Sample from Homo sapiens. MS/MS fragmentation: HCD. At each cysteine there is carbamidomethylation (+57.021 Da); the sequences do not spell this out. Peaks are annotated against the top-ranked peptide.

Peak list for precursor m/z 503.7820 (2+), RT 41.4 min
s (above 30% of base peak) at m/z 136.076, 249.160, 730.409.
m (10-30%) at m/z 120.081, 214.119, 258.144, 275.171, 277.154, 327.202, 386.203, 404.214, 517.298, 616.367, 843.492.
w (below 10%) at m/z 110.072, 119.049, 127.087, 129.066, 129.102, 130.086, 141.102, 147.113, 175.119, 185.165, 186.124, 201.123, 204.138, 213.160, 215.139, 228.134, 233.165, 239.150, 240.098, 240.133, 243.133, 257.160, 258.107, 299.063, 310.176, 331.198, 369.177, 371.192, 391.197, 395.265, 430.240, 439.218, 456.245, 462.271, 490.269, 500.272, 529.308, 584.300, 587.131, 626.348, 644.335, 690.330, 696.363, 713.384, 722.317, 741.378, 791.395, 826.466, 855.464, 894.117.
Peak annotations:
* 147.11 = y1 +K
* 275.17 = y2 +Q
* 404.21 = y3 +E
* 517.30 = y4 +L
* 616.37 = y5 +V
* 730.41 = y6 +N
* 843.49 = y7 +L
* 277.15 = b2 +YL
* 391.20 = b3 +N
* 490.27 = b4 +V
* 129.10 = y1-H2O
* 130.09 = y1-NH3
* 257.16 = y2-H2O
* 258.14 = y2-NH3
* 386.20 = y3-H2O
* 500.27 = y4-NH3
* 713.38 = y6-NH3
* 826.47 = y7-NH3
* 249.16 = a2
* 462.27 = a4
* 185.17 = internal VL-CO
* 186.12 = internal NV-CO
* 213.16 = internal VL
* 214.12 = internal NV
* 215.14 = internal LE-CO
* 228.13 = internal LN
* 240.10 = internal EQ-H2O
* 243.13 = internal LE
* 258.11 = internal EQ
* 327.20 = internal LNV
* 371.19 = internal LEQ
* 456.25 = internal NVLE
* 136.08 = immonium Y
Best candidate: YLNVLEQK, probability 0.99
Mods: none | Calculated monoisotopic mass: 1005.5495 Da | Intensity explained: 87% | Source protein: Coatomer subunit gamma-1 (COPG1, Q9Y678) | Protein's organism: Homo sapiens | Observed mass: 1005.549 Da